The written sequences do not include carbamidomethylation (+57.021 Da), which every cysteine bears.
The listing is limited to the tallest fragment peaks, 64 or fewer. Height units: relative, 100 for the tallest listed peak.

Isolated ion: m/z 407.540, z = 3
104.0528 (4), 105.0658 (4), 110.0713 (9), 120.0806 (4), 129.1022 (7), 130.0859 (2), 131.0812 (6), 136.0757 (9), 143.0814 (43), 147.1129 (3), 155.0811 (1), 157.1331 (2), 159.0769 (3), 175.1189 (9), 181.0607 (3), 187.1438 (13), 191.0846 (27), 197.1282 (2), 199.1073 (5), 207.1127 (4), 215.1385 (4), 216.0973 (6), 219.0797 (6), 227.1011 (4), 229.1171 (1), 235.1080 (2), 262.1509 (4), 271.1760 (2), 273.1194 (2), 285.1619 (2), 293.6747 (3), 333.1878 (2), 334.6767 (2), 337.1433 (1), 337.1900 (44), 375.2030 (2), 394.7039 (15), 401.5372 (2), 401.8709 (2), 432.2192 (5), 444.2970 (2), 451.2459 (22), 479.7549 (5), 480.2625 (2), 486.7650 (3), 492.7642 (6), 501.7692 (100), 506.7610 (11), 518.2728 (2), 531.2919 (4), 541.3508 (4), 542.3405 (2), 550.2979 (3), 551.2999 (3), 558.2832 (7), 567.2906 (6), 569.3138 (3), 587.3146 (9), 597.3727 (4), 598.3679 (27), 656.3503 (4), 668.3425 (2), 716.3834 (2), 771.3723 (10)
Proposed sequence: SMTLDSPRASR - very strong, 99%
Formula: C48H85N17O18S; Matched intensity: 60%; Observed mass: 1219.598 Da
Explained peaks: M immonium = 104.0528; int AS-28 = 131.0812; int AS = 159.0769; y1 = 175.1189; int TL-28 = 187.1438; a2 = 191.0846; int TL-18 = 197.1282; int TL = 215.1385; b2 = 219.0797; int LD = 229.1171; y2 = 262.1509; y5-17(2+) = 285.1619; y5(2+) = 293.6747; y3 = 333.1878; y6(2+) = 337.1900; y7(2+) = 394.7039; precursor-18(3+) = 401.5372; precursor-18(3+)+i = 401.8709; y8(2+) = 451.2459; y9-18(2+) = 492.7642; y9(2+) = 501.7692; y10-18(2+) = 558.2832; y10(2+) = 567.2906; y5-17 = 569.3138; y6-17 = 656.3503; y7-17 = 771.3723

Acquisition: Sample conditions: run type: standard; material: synthetic tryptic peptide pool. The instrument in this experiment was Orbitrap Fusion ETD; ions were fragmented by HCD. The peptides are synthetic standards.